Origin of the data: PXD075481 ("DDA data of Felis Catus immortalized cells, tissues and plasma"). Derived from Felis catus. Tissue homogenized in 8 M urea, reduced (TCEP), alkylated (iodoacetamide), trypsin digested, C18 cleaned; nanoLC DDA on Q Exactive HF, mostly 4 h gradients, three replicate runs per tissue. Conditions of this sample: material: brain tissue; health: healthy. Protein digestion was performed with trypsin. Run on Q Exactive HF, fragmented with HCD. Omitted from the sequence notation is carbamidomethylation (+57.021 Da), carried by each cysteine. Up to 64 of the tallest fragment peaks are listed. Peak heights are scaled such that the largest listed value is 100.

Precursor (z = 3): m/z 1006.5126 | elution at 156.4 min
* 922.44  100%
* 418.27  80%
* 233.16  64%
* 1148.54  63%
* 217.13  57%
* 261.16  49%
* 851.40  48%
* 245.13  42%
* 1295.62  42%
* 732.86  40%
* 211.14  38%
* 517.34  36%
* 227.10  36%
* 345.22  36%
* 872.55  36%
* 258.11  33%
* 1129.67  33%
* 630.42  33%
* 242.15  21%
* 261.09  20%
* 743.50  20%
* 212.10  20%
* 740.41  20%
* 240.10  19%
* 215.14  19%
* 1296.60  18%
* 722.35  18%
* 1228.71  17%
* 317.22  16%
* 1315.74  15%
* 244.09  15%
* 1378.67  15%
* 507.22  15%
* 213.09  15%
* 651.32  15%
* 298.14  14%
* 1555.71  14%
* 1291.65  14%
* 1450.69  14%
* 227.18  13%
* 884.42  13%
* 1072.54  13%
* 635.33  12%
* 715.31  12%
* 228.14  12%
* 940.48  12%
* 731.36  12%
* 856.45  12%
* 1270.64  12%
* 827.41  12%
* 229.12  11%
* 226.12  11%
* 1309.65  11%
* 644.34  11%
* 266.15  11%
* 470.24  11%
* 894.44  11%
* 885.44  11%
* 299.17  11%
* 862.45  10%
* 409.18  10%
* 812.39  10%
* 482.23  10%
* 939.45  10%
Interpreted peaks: 317.22 (y3 +GIK), 418.27 (y4 +T), 517.34 (y5 +V), 630.42 (y6 +L), 743.50 (y7 +I), 872.55 (y8 +E), 1129.67 (y10 +EQ), 1228.71 (y11 +V), 1315.74 (y12 +S), 651.32 (b6), 722.35 (b7 +A), 851.40 (b8 +E), 922.44 (b9 +A), 1148.54 (b11 +PE), 1295.62 (b12 +F), 1555.71 (b14 +ME), 298.14 (int EAP), 409.18 (int HAEA)
Ranked matches:
1) (-17.03)-QFAAIHAEAPEFMEM(+15.99)SVEQEILVTGIK: moderate
2) (-17.03)-QFAAIHAEAPEFM(+15.99)EMSVEQEILVTGIK: very weak
Same sequence; the site is what is uncertain.
Precursor neutral mass: 3016.516 Da